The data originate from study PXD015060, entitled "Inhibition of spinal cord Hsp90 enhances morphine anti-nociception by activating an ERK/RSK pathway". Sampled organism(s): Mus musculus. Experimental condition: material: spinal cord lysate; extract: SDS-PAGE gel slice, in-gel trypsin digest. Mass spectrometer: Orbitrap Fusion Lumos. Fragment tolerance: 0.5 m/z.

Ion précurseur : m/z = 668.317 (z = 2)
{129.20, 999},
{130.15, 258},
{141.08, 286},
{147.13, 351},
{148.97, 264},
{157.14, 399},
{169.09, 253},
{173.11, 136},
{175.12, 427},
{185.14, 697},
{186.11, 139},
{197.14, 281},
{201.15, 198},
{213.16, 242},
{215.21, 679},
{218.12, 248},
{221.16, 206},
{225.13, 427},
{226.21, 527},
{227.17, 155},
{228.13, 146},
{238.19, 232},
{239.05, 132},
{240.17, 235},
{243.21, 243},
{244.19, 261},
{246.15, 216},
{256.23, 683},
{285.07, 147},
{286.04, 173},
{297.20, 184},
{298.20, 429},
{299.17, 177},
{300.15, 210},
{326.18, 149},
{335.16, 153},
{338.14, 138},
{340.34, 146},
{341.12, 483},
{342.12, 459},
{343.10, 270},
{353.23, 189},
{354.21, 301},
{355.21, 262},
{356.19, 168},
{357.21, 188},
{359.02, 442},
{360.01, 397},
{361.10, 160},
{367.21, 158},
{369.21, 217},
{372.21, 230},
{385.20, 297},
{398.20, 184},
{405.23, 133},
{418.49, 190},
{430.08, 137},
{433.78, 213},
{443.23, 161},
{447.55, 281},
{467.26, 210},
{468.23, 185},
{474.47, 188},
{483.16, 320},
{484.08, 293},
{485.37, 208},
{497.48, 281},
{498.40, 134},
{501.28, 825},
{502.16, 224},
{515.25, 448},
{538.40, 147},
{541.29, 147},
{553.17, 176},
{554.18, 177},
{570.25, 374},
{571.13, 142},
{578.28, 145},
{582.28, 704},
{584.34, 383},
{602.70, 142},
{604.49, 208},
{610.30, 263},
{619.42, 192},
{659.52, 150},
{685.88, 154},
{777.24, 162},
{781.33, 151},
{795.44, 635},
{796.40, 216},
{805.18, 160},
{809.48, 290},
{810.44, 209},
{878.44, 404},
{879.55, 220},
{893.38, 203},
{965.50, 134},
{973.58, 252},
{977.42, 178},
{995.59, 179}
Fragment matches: 501.28 is y5, 215.21 is a2, 795.44 is y8-H3PO4, 175.12 is y1, 225.13 is b2-H2O, 157.14 is y1-H2O, 570.25 is y6-H3PO4, 354.21 is b3-H2O, 243.21 is b2, 372.21 is b3, 502.16 is y5 M+1, 246.15 is y2, 893.38 is y8, 619.42 is prec-H3PO4++, 995.59 is y10-H3PO4, 443.23 is b4, 659.52 is prec-H2O++, 571.13 is y6-H3PO4 M+1
Proposed peptides:
1. EIEAPKS(+79.97)PGTAR, confident, 99%
PTMs: phosphorylation on S7 | Monoisotopic mass: 1334.6231 Da | Source protein: Synaptojanin-1 (Synj1, Q8CHC4) | Position in protein: 1154-1165 | Measured neutral mass: 1334.619 Da